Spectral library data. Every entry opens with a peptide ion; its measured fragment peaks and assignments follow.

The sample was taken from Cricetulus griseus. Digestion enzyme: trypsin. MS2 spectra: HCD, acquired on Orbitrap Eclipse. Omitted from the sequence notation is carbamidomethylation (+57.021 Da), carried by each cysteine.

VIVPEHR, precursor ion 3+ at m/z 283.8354
    97.101   23
    108.126   5
    110.071   35 (imm H)
    111.117   15
    120.081   16
    125.133   6
    129.091   9
    129.102   14
    142.069   6
    147.113   8
    162.576   6
    169.135   6
    175.119   41 (y1)
    176.017   8
    182.282   6
    185.165   68 (a2)
    192.999   8
    213.135   28
    213.159   14 (b2)
    249.061   12
    263.631   48
    265.255   6
    269.148   9
    269.640   100 (y4²⁺)
    269.980   7
    286.009   97
    288.203   22
    302.058   28
    312.178   24 (y2)
    337.169   8
    360.635   12
    425.264   32
    441.222   20 (y3)
    538.271   84 (y4)
    560.233   7
    623.620   6
    720.261   24
Estimated confidence: 99%

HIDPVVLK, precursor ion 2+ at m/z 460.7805
    102.055   9
    110.071   100 (imm H)
    120.081   19
    129.102   69 (y1-H2O)
    130.086   33 (y1-NH3)
    136.076   17
    147.112   66 (y1)
    155.082   6
    159.113   9
    171.112   12
    173.128   6
    175.119   23
    183.113   6
    185.164   15
    197.128   9 (internal-PV)
    199.180   17
    200.139   11
    201.123   18
    215.139   11
    223.155   49 (a2)
    233.128   7
    242.152   6
    242.186   9 (y2-H2O)
    250.117   15
    251.150   36 (b2)
    260.196   43 (y2)
    276.165   6
    278.114   7
    288.205   6
    296.197   11 (internal-PVV)
    301.185   14
    312.157   9 (internal-DPV)
    348.164   15 (b3-H2O)
    359.266   11 (y3)
    366.176   31 (b3)
    375.207   7
    400.228   18
    411.222   12 (internal-DPVV)
    425.243   6
    463.236   17
    467.253   6
    513.314   9
    524.306   8
    533.279   8
    534.296   9
    555.383   35 (y5)
    562.295   40 (b5)
    579.292   14
    633.371   13 (a6)
    642.353   15
    658.380   6
    659.355   6
    660.335   6
    661.365   49 (b6)
    670.411   23 (y6)
    678.353   10
    688.404   6
    691.359   9
    692.384   12
    708.340   11
    774.451   12 (b7)
    783.495   17 (y7)
    806.413   11
    815.409   8
Estimated confidence: 99%

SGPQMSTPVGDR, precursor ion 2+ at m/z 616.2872
    129.066   4
    129.102   20
    136.075   7
    145.061   4 (b2)
    147.113   8
    157.134   4
    173.127   6
    175.119   31 (y1)
    185.165   5
    186.087   4
    198.124   6 (internal-PQ-CO)
    201.122   5
    215.139   10
    224.103   4 (b3-H2O)
    226.118   52 (internal-PQ)
    242.114   4 (b3)
    243.136   8
    244.092   4
    244.166   5
    259.139   14
    267.134   9
    283.141   7 (internal-GPQ)
    325.151   4
    345.137   4
    347.168   8 (y3)
    352.163   6 (b4-H2O)
    353.143   5 (b4-NH3)
    357.164   9
    370.172   16 (b4)
    408.189   12
    414.183   5 (internal-GPQM)
    425.216   8
    483.198   4 (b5-H2O)
    484.191   4
    487.229   4
    501.211   4 (b5)
    526.256   6 (y5-NH3)
    526.750   5
    535.256   6 (y10-H2O²⁺)
    535.751   26 (y10-NH3²⁺)
    543.287   45 (y5)
    544.263   65 (y10²⁺)
    567.249   4
    598.290   5
    607.320   10
    607.797   5
    632.367   5
    644.337   26 (y6)
    695.344   9
    713.354   5 (y7-H2O)
    731.366   100 (y7)
    731.531   4
    773.423   6
    807.429   4
    844.402   6 (y8-H2O)
    862.407   90 (y8)
    936.440   5
    972.451   4 (y9-H2O)
    973.446   10 (y9-NH3)
    974.436   4
    988.543   9
    990.458   19 (y9)
    1018.442   5
    1019.414   3
Estimated confidence: 99%

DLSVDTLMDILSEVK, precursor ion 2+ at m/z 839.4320
    159.113   21 (internal-SV-CO)
    183.114   7
    187.108   13 (internal-SV)
    193.125   7
    201.123   100 (a2)
    209.790   6
    217.082   6 (internal-DT)
    229.118   50 (b2)
    246.182   15 (y2)
    298.140   69 (b3-H2O)
    302.135   13 (internal-SVD)
    312.162   6
    316.151   38 (b3)
    375.223   6 (y3)
    385.185   6
    397.209   18 (b4-H2O)
    398.576   7
    462.253   30 (y4)
    493.781   10
    575.339   17 (y5)
    631.293   9 (b6)
    688.424   15 (y6)
    732.393   9
    790.424   8
    803.447   24 (y7)
    828.458   6
    934.482   64 (y8)
    935.498   21
    986.553   42
    1047.573   29 (y9)
    1057.564   8
    1148.610   32 (y10)
    1149.628   17
    1194.830   8
    1263.644   80 (y11)
    1305.681   10
    1362.711   24 (y12)
    1449.769   22 (y13)
    1450.737   12
Estimated confidence: 99%

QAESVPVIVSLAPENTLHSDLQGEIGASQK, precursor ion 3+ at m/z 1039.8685
    297.155   7
    310.212   14 (internal-PVI)
    312.119   7 (b3-NH3)
    329.143   10 (b3)
    362.204   4 (y3)
    368.193   6
    371.155   3
    380.159   4
    381.141   13
    398.166   12 (b4-H2O)
    399.155   6 (b4-NH3)
    409.281   7 (internal-VPVI)
    416.177   8 (b4)
    452.213   6
    469.240   6
    470.228   5
    479.227   10
    480.215   9
    487.250   8 (a5)
    490.262   9 (y5)
    496.311   4 (internal-PVIVS)
    497.234   23 (b5-H2O)
    515.244   8 (b5)
    591.386   5
    603.344   6 (y6)
    609.395   5 (internal-PVIVSL)
    680.433   6
    789.405   8 (y8)
    910.431   3
    962.474   11 (y18²⁺)
    963.477   16
    997.990   5 (y19²⁺)
    998.489   12 (y19²⁺ M+1)
    1000.972   4
    1030.546   5 (y10)
    1031.532   3
    1034.239   15
    1034.531   15
    1055.018   5
    1098.052   8 (y21²⁺)
    1098.546   20
    1145.573   3 (y11)
    1147.580   6 (y22²⁺)
    1148.088   16
    1204.120   4 (y23²⁺)
    1204.626   11 (y23²⁺ M+1)
    1232.614   7 (y12)
    1269.563   3
    1293.664   10 (y25-NH3²⁺)
    1294.181   7
    1302.194   18 (y25²⁺)
    1302.690   100
    1352.709   3
    1369.665   6 (y13)
    1370.669   6 (y13 M+1)
    1395.732   3
    1461.276   3
    1461.741   4
    1906.931   3 (y18-NH3)
    1923.938   17 (y18)
    1924.935   32 (y18 M+1)
    1994.986   6 (y19)
    1995.991   8 (y19 M+1)
    2196.087   5
Estimated confidence: 99%

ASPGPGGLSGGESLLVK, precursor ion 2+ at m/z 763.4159
    155.081   4 (internal-PG)
    159.076   1 (b2)
    173.129   1 (internal-LS-CO)
    174.160   2
    175.119   1
    201.123   2 (internal-LS)
    212.103   1 (internal-GPG)
    244.165   1
    246.179   4 (y2)
    297.194   1
    304.124   1
    309.156   2 (internal-PGPG)
    313.153   1 (b4)
    325.187   2 (internal-PGGL)
    359.266   2 (y3)
    361.239   1
    366.175   1 (internal-PGPGG)
    451.266   1
    478.253   1
    479.262   3 (internal-PGPGGL)
    485.219   1
    486.217   1
    496.242   1
    504.236   1
    559.382   2 (y5)
    566.373   1
    607.342   22 (y13²⁺)
    619.311   1 (b8-H2O)
    635.851   7 (y14²⁺)
    637.337   2 (b8)
    655.306   1
    675.378   2 (y15-H2O²⁺)
    675.868   2 (y15-NH3²⁺)
    684.378   100 (y15²⁺)
    685.030   2
    690.341   1
    727.893   4 (y16²⁺)
    745.413   3
    754.409   4 (parent-H2O²⁺)
    754.898   3 (parent-NH3²⁺)
    767.352   1
    802.474   4 (y8)
    809.379   1
    889.498   10 (y9)
    896.402   2
    917.484   1
    952.465   1
    968.492   1
    973.496   2
    1002.572   3 (y10)
    1009.510   3
    1059.606   3 (y11)
    1116.616   3 (y12)
    1122.577   5
    1162.511   1
    1213.676   6 (y13)
    1221.634   3
    1256.744   1
    1270.696   5 (y14)
    1367.774   1 (y15)
Estimated confidence: 99%